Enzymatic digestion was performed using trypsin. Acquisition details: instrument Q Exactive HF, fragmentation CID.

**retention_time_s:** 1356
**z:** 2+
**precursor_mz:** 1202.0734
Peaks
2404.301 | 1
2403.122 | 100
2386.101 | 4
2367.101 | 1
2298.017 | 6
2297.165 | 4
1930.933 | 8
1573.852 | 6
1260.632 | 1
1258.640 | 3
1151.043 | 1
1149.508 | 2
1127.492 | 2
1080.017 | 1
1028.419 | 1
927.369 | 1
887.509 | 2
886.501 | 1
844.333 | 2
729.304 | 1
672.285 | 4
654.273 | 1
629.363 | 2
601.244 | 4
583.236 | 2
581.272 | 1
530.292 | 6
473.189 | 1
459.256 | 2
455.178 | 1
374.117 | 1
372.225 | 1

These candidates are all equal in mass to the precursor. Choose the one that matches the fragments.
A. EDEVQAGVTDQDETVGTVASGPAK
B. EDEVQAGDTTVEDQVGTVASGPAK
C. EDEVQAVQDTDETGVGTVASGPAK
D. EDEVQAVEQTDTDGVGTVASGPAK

Answer: B
Series b and y, matched ions: 12 for A, 14 for B, 11 for C and 11 for D.

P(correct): 0.99
Fragment matches: 372.225 y4+, 459.256 y5+, 530.292 y6+, 629.363 y7+, 886.501 y10+, 1258.640 y13+, 1930.933 y20+, 1080.017 y22++, 374.117 b3+, 473.189 b4+, 601.244 b5+, 672.285 b6+, 729.304 b7+, 844.333 b8+, 455.178 b4-H2O+, 583.236 b5-H2O+, 654.273 b6-H2O+, 927.369 b9-H2O+, 1028.419 b10-H2O+, 1127.492 b11-H2O+, 2403.122 prec+